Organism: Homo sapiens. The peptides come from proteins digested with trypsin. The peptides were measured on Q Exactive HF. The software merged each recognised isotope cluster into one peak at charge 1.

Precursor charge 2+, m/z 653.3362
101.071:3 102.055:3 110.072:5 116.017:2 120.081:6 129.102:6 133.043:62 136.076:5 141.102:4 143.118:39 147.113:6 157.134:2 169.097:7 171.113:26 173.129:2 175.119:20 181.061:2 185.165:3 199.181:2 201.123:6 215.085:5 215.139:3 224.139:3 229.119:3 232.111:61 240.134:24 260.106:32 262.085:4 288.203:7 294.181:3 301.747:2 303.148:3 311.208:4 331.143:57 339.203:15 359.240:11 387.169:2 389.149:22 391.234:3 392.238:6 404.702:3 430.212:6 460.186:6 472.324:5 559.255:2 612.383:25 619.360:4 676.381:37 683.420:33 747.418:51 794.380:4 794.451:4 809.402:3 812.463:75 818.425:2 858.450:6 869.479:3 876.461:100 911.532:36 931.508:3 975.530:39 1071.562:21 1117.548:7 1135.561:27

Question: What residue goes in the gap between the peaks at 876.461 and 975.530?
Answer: They sit 99.069 apart, and that matches valine (V) (residue mass 99.068).

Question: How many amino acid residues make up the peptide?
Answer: 12 residues long.

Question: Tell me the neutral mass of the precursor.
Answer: 1304.658 Da, found by subtracting 1.00728 from the m/z and multiplying the difference by 2.

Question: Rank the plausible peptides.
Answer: AVC(cam)VEAGM(ox)IALR - almost certain, 99%

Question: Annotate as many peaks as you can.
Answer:
175.12 y1+
288.20 y2+
359.24 y3+
472.32 y4+
619.36 y5+
676.38 y6+
747.42 y7+
876.46 y8+
975.53 y9+
1135.56 y10+
171.11 b2+
331.14 b3+
430.21 b4+
559.26 b5+
612.38 y6-CH4SO+
683.42 y7-CH4SO+
812.46 y8-CH4SO+
858.45 y8-H2O+
911.53 y9-CH4SO+
1071.56 y10-CH4SO+
1117.55 y10-H2O+
143.12 a2+
303.15 a3+
201.12 internal-VE-CO
229.12 internal-VE
232.11 internal-VC(cam)-CO
260.11 internal-VC(cam)
389.15 internal-C(cam)VE
460.19 internal-C(cam)VEA
102.06 imm. E
133.04 imm. C(cam)